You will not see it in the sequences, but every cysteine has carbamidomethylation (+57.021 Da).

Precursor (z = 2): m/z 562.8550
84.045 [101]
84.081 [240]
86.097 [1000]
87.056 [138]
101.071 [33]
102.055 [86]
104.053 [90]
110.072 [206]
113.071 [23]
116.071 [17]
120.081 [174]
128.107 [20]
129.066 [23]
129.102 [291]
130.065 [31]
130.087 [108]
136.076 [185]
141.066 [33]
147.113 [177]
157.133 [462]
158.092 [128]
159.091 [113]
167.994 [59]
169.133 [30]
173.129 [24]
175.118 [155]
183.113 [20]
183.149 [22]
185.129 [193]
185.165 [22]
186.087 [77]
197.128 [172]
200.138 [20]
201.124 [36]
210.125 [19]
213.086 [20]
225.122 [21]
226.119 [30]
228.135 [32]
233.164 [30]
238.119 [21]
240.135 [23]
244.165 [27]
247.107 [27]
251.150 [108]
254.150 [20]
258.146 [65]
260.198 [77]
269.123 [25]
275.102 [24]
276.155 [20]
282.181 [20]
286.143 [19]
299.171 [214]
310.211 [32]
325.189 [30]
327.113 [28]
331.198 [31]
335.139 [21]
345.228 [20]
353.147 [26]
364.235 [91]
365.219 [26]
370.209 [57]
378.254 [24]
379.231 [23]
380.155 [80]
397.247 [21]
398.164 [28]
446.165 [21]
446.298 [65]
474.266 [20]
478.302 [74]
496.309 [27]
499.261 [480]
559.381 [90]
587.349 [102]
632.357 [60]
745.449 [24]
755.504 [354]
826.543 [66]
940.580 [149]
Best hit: ALNAPVLSVLK
Match confidence: 0.99
PTMs: none; Calculated monoisotopic mass: 1123.6965 Da; Matched intensity: 58%; Species: Mus musculus; Observed mass: 1123.695 Da; Stretches of unproven order: A1-L2, P5-V6, S8-V9
Peak assignments: y1 147.113 | y2 260.198 | y4 446.298 | y5 559.381 | y7 755.504 | y7(2+) 378.254 | y8 826.543 | y9 940.580 | b2 185.129 | b3 299.171 | b4 370.209 | y1-H2O 129.102 | y1-NH3 130.087 | a2 157.133 | int NA-CO 158.092 | int PV-CO 169.133 | int LS-CO 173.129 | int LS-H2O 183.113 | int NA 186.087 | int PV 197.128 | int LN-CO 200.138 | int LS 201.124 | int LN 228.135 | int PVL 310.211 | int PVLS 397.247 | imm. K-NH3 84.081 | imm. L/I 86.097 | imm. N 87.056

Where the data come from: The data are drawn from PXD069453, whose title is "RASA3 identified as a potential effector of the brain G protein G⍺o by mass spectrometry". Species of origin: Mus musculus. Experimental condition: material: whole brain lysate immunoprecipitate; treatment: anti-Gαo IP, GDP; dose: 100 µM nucleotide; extract: gel plug in-gel tryptic digest. Proteolytic enzyme: trypsin. MS used: Q Exactive Plus.